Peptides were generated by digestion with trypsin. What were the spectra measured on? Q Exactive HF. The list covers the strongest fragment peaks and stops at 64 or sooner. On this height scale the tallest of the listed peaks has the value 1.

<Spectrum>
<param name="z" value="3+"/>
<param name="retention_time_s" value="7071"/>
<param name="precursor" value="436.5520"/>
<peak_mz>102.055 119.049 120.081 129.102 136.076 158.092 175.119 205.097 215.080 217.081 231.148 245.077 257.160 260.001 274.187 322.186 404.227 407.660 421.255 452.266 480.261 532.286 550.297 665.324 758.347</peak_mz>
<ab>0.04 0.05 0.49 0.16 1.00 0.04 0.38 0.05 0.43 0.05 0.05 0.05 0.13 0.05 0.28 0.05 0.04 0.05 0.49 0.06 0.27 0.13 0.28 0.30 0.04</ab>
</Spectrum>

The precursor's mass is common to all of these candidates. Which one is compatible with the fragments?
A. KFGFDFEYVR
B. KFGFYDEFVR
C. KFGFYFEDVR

Choose B, KFGFYDEFVR.

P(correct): 0.99
Identified fragments: 175.12 -> y1, 274.19 -> y2, 421.26 -> y3, 550.30 -> y4, 665.32 -> y5, 480.26 -> b4, 758.35 -> b6, 158.09 -> y1-NH3, 257.16 -> y2-NH3, 404.23 -> y3-NH3, 532.29 -> y4-H2O, 452.27 -> a4, 205.10 -> int(FG), 217.08 -> int(DE-CO), 245.08 -> int(DE), 102.06 -> imm(E), 120.08 -> imm(F), 136.08 -> imm(Y)